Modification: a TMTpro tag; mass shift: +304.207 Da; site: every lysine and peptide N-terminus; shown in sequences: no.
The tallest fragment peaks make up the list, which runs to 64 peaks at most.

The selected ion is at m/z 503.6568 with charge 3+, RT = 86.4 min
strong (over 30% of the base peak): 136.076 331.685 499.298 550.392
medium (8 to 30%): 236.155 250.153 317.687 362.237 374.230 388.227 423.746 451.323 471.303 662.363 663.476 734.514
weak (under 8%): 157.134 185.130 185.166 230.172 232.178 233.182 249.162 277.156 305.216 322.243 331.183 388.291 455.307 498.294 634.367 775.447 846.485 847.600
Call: GHYIAIVK
Match probability: 99%
Mods: only the fixed ones
Calculated mass: 1507.9372 Da
Precursor mass error: +7.5 ppm
Intensity explained: 87%
Bonds covered: 7 of 7
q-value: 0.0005
Taxon: Mus musculus
Observed mass: 1507.949 Da
Labelled peaks: 136.08 -> Y immonium, 157.13 -> internal-IA-CO, 185.13 -> internal-IA, 249.16 -> internal-YI-CO, 250.15 -> b2^2+, 277.16 -> internal-YI, 305.22 -> whole tag, 331.69 -> b3^2+, 362.24 -> b1, 388.23 -> b4^2+, 423.75 -> b5^2+, 451.32 -> y1, 471.30 -> a2, 499.30 -> b2, 550.39 -> y2, 634.37 -> a3, 662.36 -> b3, 663.48 -> y3, 734.51 -> y4, 775.45 -> b4, 846.49 -> b5, 847.60 -> y5

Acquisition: The sample material stems from Mus musculus. Recorded for this sample: run type: fraction series; material: hippocampus; fraction: 15. enzyme=trypsin. Recorded with HCD fragmentation (instrument: Orbitrap Exploris 480).